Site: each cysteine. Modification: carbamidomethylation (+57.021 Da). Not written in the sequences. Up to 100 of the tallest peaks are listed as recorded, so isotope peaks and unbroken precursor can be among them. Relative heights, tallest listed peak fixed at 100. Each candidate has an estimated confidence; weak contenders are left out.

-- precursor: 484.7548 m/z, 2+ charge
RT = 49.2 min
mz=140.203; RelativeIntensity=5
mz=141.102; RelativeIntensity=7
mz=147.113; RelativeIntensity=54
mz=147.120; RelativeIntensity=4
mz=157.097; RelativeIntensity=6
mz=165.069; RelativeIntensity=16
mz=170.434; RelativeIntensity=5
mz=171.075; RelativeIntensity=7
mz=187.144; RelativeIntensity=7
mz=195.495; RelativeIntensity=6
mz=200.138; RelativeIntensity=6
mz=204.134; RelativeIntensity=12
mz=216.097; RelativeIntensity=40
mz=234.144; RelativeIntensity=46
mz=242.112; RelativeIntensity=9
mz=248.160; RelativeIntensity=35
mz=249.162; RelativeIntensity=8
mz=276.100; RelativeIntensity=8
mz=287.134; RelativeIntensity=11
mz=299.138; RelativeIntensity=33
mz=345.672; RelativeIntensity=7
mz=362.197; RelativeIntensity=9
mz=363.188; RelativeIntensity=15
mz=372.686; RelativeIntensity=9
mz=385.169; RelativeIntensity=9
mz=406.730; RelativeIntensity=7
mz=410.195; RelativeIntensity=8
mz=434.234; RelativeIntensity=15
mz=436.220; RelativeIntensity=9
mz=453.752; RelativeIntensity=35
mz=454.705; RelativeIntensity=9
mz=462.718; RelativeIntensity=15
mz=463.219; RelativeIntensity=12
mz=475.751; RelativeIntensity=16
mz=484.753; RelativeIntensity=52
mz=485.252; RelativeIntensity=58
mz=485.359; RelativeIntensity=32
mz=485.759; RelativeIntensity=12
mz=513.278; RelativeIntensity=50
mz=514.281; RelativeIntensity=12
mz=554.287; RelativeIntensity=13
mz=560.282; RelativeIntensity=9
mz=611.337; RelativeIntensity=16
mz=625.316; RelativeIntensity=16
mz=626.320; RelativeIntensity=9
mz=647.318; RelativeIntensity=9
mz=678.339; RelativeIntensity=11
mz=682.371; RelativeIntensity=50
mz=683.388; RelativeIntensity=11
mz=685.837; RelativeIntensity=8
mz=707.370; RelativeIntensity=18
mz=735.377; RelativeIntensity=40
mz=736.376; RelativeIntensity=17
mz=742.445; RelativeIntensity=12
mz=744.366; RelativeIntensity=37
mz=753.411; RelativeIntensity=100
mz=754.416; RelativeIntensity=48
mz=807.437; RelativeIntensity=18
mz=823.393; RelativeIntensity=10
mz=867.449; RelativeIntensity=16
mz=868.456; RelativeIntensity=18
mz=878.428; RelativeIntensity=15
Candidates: {"TNAALIESK plus a sodium ion in place of a proton (+21.982 Da), site not determined": "90%"}
Protein: Putative Ni,Fe-hydrogenase I cytochrome b subunit (Bd1410, Q6MN52)
Location: 43-51
What each peak is: 147.11 y_1; 234.14 y_2; 385.17 y_3; 611.34 y_5; 682.37 y_6; 753.41 y_7; 867.45 y_8; 434.23 y_8++; 216.10 b_2; 287.13 b_3; 475.75 precursor-H2O++; 484.75 precursor++; 485.25 precursor++ M+1; 485.76 precursor++ M+2; 754.42 y_7 M+1

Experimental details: The sample: organism: Bdellovibrio bacteriovorus; material: cells; extract: whole cell extract; method: Q Exactive, HCD, 120 min gradient. The digestion used trypsin. How were the ions fragmented? By HCD.